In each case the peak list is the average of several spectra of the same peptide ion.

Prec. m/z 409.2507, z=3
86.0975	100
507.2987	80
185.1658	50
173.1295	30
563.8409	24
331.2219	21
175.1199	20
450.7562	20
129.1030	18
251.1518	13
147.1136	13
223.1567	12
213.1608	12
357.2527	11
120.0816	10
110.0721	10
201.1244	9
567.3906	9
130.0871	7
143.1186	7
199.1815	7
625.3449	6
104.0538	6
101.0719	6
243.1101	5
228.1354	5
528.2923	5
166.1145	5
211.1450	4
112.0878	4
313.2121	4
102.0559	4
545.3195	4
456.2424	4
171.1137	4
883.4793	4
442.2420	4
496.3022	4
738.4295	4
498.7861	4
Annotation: 86.0975 imm L/I, 507.2987 y8^2, 185.1658 a2, 563.8409 y9^2, 331.2219 y2, 175.1199 y1, 450.7562 y7^2, 213.1608 b2, 101.0719 imm Q, 243.1101 internal NQ, 228.1354 internal IN, 528.2923 y4-NH3, 166.1145 y2^2, 112.0878 imm R-NH3, 313.2121 y2-H2O, 545.3195 y4, 456.2424 internal QIVD, 883.4793 y7-NH3, 442.2420 y7-NH3^2, 498.7861 y8-NH3^2
Matches:
1. VIINQIVDRR: confident, 99%
Elemental formula: C53H96N18O15 | Theoretical neutral mass: 1224.7303 Da | Share of listed intensity explained: 67%

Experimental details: Organism(s): Escherichia coli. Fragmentation method: HCD.